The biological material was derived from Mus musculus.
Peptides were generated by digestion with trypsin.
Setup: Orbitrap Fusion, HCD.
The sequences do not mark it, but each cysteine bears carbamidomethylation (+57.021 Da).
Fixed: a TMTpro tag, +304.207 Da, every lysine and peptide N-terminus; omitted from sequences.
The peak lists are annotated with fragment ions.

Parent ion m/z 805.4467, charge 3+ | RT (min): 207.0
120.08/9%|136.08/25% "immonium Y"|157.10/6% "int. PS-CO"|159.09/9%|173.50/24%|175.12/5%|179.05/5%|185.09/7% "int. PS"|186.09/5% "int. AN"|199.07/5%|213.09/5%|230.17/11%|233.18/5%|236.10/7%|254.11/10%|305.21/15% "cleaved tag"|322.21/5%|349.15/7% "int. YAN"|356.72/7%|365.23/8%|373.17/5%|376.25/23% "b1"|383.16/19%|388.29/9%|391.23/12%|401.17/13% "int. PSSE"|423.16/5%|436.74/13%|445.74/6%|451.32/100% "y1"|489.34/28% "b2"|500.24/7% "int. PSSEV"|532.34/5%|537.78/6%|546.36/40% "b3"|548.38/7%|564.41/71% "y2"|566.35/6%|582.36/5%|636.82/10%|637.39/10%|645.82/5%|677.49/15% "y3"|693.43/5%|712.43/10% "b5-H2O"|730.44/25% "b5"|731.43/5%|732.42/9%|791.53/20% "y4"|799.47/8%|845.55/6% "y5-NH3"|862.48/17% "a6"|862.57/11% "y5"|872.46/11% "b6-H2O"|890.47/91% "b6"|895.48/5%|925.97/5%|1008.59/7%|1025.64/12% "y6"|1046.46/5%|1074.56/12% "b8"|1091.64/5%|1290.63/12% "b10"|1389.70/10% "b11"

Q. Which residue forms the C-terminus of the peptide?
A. K = lysine.

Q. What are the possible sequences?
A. ALGPSCPSSEVYANLIK
Probability correct: 99%
Lower-ranked matches: none found

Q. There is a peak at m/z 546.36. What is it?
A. At m/z 546.36 the ion is b3, which denotes the first 3 residues (ALG), charge 1+.

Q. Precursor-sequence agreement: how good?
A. Theory gives m/z 805.4464; the error is then +0.4 ppm.

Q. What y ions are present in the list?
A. y1, y2, y3, y4, y5 and y6.